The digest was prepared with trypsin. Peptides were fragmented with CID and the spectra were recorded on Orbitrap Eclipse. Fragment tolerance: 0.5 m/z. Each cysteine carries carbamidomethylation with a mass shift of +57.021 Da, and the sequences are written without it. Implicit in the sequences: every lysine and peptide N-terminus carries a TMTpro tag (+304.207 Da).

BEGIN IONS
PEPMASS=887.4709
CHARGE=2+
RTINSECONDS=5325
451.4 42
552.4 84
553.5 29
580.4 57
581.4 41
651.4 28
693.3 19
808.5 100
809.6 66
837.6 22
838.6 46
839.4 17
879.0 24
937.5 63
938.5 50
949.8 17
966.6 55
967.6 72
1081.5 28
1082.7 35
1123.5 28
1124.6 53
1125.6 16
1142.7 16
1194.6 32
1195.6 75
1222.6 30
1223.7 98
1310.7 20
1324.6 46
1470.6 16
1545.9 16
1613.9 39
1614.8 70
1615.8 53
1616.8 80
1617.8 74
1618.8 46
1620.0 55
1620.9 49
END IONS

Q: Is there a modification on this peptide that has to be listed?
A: No modifications to list.

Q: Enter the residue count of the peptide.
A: Residue count: 9.

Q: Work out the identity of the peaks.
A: {"451.4": "y1", "552.4": "y2 or a2", "580.4": "b2", "651.4": "y3", "693.3": "b3", "808.5": "b4", "809.6": "b4 M+1", "837.6": "y4", "937.5": "b5", "966.6": "y5", "1081.5": "y6", "1123.5": "b6", "1194.6": "y7", "1222.6": "b7"}

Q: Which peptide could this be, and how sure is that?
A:
  CDIDEWVTK (0.99)

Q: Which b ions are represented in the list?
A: b2, b3, b4, b5, b6 and b7.

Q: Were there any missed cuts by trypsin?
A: None.

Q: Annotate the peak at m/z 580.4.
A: m/z: 580.4 | Ion: b2 | Description: the first 2 residues (CD), charge 1+